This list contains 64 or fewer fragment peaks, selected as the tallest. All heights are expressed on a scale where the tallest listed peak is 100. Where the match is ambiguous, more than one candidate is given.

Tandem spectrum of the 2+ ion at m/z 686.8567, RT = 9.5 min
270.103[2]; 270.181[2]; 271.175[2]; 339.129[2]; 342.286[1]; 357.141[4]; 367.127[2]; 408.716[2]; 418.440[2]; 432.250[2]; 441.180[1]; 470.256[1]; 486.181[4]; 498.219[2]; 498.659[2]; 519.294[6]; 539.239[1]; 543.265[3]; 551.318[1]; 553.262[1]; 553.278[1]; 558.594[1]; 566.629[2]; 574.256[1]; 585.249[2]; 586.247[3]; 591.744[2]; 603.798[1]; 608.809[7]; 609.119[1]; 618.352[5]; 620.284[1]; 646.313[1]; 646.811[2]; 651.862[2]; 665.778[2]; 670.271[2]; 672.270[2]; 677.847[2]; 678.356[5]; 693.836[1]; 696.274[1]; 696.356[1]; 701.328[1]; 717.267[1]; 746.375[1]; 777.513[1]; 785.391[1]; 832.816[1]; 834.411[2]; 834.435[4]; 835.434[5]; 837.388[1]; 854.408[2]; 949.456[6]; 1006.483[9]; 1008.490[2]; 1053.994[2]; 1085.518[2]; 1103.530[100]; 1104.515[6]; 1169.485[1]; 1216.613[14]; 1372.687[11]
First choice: VGLPGDSEVSGSLR
Certainty: firm, 99%
PTMs: none
Formula: C57H97N17O22
Monoisotopic mass: 1371.6994 Da
Error: -0.4 ppm
Matched intensity: 67%
Backbone bonds with an ion: 9 of 13
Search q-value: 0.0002
Source protein: Centriolar coiled-coil protein of 110 kDa (Ccp110, Q7TSH4)
Position in protein: 159-172
Organism: Mus musculus
What each peak is: {"432.250": "y4", "519.294": "y5", "618.352": "y6", "834.435": "y8", "949.456": "y9", "1006.483": "y10", "1103.530": "y11", "1216.613": "y12", "608.809": "y12++", "270.181": "b3", "1085.518": "b12", "271.175": "y2-NH3", "408.716": "y8-H2O++", "543.265": "y11-H2O++", "677.847": "precursor-H2O++", "678.356": "precursor-NH3++", "357.141": "int(PGDS)", "486.181": "int(PGDSE)", "585.249": "int(PGDSEV)"}

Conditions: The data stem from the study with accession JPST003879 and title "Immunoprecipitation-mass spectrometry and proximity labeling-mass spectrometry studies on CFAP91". The sample under study is from Mus musculus. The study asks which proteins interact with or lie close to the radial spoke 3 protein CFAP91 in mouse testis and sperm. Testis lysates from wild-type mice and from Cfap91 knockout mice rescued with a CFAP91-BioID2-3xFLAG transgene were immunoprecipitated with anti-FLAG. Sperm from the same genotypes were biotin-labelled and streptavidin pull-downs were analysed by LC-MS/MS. Protease used: trypsin.